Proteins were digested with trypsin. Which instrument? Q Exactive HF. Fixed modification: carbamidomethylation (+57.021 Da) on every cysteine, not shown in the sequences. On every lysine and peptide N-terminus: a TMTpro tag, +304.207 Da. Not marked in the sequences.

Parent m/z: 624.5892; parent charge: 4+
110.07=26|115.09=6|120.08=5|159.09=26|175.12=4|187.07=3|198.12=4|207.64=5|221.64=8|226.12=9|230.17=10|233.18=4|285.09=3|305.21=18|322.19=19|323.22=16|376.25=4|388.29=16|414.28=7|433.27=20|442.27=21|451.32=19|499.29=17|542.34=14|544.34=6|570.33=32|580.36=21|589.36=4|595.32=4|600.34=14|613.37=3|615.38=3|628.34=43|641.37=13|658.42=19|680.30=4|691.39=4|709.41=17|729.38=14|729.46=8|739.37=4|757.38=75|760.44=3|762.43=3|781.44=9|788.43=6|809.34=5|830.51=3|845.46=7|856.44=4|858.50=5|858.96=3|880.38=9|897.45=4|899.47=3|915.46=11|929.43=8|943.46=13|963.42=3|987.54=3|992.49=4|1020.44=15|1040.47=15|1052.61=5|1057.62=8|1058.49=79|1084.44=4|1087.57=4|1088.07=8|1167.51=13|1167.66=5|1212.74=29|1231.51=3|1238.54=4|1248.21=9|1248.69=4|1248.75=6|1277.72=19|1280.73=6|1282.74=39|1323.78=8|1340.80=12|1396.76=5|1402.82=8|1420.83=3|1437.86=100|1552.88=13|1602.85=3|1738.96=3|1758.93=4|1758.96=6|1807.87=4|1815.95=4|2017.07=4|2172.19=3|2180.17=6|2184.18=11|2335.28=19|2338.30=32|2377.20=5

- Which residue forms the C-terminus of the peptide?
  K = lysine.

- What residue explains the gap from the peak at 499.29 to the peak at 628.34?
  It works out to 129.05, which fits glutamate (E) (residue mass 129.04).

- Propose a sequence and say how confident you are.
  HGEEWDPQKAEEK (0.99)

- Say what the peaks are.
  1437.86: y7, 1058.49: b6, 757.38: b4, 628.34: b3, 1212.74: y5, 110.07: H immonium, 159.09: W immonium, 442.27: b1, 580.36: y2, 658.42: internal PQK, 451.32: y1, 305.21: intact tag, 499.29: b2, 709.41: y3, 1040.47: b6-H2O, 729.38: a4, 600.34: a3, 1552.88: y8, 943.46: b5, 1340.80: y6, 915.46: a5, 226.12: internal PQ, 1323.78: y6-NH3, 221.64: b1++, 729.46: internal PQKA, 414.28: a1, 858.50: internal PQKAE, 691.39: y3-H2O, 739.37: b4-H2O, 198.12: internal PQ-CO, 1738.96: y9, 187.07: internal GE, 1420.83: y7-NH3, 987.54: internal PQKAEE, 762.43: y4-H2O
Apparently also in the isolation window: QHAFGM(ox)AENEDFR/3 at m/z 624.63, with 175.12: y1, 322.19: y2, 570.33: b2, 641.37: b3, 680.30: y5, 788.43: b4, 809.34: y6, 845.46: b5, 880.38: y7, 992.49: b6, 1084.44: y9, 1231.51: y10